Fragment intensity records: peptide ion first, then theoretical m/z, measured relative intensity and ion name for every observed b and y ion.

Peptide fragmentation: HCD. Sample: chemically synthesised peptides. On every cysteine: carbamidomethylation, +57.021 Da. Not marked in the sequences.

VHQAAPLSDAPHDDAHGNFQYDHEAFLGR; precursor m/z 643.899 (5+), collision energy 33
-----
175.119 0.18 = y1+
232.140 0.13 = y2+
237.135 1.00 = b2+
302.664 0.26 = b6++
345.224 0.10 = y3+
359.206 0.07 = b7++
365.193 0.31 = b3+
415.219 0.27 = y7++
436.230 0.19 = b4+
472.733 0.06 = y8++
492.293 0.24 = y4+
507.267 0.81 = b5+
554.265 0.07 = y9++
563.330 0.42 = y5+
564.262 0.06 = y14+++
587.941 0.07 = y15+++
626.284 0.30 = y16+++
664.626 0.06 = y17+++
691.828 0.07 = y11++
692.373 0.34 = y6+
710.312 0.21 = y18+++
717.404 0.11 = b7+
742.663 0.45 = y19+++
763.355 0.05 = b15++
766.342 0.06 = y20+++
777.360 0.17 = y13++
796.353 0.07 = b22+++
804.684 0.06 = y21+++
829.432 0.20 = y7+
833.695 0.18 = y22+++
845.890 0.11 = y14++
871.390 0.10 = y23+++
881.408 0.10 = y15++
938.922 0.07 = y16++
944.458 0.09 = y8+
990.500 0.05 = b10+
996.435 0.08 = y17++
1107.522 0.13 = y9+
1113.491 0.10 = y19++
-----

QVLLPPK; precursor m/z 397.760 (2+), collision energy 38
-----
147.113 0.16 = y1+
228.134 0.05 = b2+
244.166 0.71 = y2+
341.218 1.00 = y3+
454.302 0.03 = y4+
567.386 0.01 = y5+
-----

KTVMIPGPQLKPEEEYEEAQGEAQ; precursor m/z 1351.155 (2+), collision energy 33
-----
147.076 0.14 = y1+
218.114 0.13 = y2+
230.150 0.05 = b2+
329.218 0.07 = b3+
347.156 0.03 = y3+
404.178 0.06 = y4+
460.259 0.26 = b4+
532.236 0.15 = y5+
573.343 1.00 = b5+
603.273 0.12 = y6+
670.396 0.05 = b6+
727.417 0.07 = b7+
732.316 0.02 = y7+
824.470 0.01 = b8+
952.528 0.03 = b9+
985.501 0.02 = b17++
1050.022 0.05 = b18++
1064.987 0.02 = y19++
1065.613 0.06 = b10+
1085.540 0.05 = b19++
1149.570 0.07 = b20++
1178.080 0.02 = b21++
1193.708 0.10 = b11+
1242.602 0.05 = b22++
1278.120 0.04 = b23++
1508.602 0.02 = y13+
-----